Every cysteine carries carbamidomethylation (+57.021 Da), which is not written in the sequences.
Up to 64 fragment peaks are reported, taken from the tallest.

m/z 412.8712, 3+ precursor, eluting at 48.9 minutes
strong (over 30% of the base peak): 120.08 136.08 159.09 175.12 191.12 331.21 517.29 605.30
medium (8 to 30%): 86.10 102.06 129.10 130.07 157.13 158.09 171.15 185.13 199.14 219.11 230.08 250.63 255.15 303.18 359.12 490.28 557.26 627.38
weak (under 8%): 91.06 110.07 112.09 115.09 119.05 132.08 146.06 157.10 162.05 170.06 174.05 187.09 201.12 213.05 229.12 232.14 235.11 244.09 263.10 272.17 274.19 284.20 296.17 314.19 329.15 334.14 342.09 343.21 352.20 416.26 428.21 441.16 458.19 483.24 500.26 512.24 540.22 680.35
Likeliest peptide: VVDNEYWGVR
Probability: 99%
Could also be: -
Modified residues: none
Theoretical neutral mass: 1235.5935 Da
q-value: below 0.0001
Protein match: Small ribosomal subunit protein bS6 (rpsF, A1B0F8)
Species: Paracoccus denitrificans
Fragment annotation: {"y1 +R": 175.12, "y2 +V": 274.19, "y3 +G": 331.21, "y4 +W": 517.29, "y5 +Y": 680.35, "b2 +VV": 199.14, "b4 +DN": 428.21, "b5 +E": 557.26, "y1-NH3": 158.09, "y4-NH3": 500.26, "y4-NH3++": 250.63, "a2": 171.15, "internal GV-CO": 129.10, "internal GV": 157.10, "internal DN": 230.08, "internal VDN": 329.15, "internal DNE": 359.12, "internal VDNE": 458.19, "E immonium": 102.06, "R-NH3 immonium": 112.09, "Y immonium": 136.08, "W immonium": 159.09}

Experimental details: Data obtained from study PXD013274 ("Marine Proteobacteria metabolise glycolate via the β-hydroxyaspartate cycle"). Organism(s): Paracoccus denitrificans PD1222. Sample conditions: strain: PD1222; material: cells; time: mid-exponential phase; extract: SDS lysate, tryptic peptides (SP3). Digested with trypsin. Spectrometer: Q Exactive.